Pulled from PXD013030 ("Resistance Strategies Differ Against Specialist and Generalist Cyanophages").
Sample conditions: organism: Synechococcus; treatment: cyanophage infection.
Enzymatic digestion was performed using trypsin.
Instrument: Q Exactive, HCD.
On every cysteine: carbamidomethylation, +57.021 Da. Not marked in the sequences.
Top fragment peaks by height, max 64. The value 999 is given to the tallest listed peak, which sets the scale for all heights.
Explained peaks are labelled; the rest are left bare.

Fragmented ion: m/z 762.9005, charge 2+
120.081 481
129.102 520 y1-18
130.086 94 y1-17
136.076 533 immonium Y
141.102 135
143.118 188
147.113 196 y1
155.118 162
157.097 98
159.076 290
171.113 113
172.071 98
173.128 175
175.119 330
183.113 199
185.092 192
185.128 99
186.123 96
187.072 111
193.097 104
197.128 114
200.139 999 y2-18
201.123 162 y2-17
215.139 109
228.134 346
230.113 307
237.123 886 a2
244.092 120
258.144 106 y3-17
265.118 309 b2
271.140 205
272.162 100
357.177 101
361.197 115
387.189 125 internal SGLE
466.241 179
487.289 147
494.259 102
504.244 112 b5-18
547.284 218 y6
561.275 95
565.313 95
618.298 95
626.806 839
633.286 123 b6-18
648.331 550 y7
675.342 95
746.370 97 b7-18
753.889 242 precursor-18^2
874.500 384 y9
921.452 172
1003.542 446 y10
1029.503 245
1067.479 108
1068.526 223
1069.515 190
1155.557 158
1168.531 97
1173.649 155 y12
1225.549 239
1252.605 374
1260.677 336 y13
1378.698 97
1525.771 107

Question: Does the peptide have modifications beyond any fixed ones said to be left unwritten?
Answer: No reportable modification.

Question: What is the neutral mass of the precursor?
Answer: First m/z − 1.00728, then × 2: 1523.786 Da.

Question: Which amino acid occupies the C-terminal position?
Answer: K = lysine.

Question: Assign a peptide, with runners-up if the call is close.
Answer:
- TYSGLELITSNAGAK - 99%